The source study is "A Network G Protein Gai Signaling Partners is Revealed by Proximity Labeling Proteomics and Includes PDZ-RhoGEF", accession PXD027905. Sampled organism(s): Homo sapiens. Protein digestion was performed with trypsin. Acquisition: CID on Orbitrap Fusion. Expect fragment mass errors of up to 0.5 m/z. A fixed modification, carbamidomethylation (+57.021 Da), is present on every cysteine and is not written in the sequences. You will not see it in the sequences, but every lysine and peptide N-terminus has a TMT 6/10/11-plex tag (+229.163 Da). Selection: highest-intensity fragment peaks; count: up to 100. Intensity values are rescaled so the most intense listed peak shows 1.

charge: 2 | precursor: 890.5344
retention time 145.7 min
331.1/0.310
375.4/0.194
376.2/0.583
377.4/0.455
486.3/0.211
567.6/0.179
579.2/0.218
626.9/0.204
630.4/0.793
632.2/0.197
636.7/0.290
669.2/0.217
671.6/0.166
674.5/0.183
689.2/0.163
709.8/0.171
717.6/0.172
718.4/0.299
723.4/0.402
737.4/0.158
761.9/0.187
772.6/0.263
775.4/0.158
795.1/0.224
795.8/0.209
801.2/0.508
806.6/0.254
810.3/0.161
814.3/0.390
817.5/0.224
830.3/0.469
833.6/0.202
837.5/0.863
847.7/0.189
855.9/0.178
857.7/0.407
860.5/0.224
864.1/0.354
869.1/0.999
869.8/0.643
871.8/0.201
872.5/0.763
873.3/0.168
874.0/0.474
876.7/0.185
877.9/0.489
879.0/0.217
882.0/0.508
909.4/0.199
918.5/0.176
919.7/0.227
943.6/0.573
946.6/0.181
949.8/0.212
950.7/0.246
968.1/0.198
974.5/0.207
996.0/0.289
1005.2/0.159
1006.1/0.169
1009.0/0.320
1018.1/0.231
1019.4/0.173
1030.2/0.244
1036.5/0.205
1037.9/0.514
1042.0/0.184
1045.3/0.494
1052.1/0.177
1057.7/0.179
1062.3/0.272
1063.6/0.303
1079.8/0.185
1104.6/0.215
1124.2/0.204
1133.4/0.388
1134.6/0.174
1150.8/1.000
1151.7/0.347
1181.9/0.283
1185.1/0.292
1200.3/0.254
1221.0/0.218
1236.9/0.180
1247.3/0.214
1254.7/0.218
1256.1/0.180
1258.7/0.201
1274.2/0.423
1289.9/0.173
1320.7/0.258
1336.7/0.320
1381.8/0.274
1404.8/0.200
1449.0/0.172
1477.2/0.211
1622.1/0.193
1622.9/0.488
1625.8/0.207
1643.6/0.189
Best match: TIADSLINSFLK 99%
Mods: only the fixed ones
Formula: C76[13C]8H140N16[15N]2O23
Error: -0.3 ppm
Identified fragments:
1150.8: y8
837.5: y5
630.4: b4
376.2: y1
943.6: b7
882.0: precursor-H2O(2+)
830.3: b6
723.4: y4
1151.7: y8 13C
1336.7: y10
331.1: b1
1063.6: y7
1404.8: b11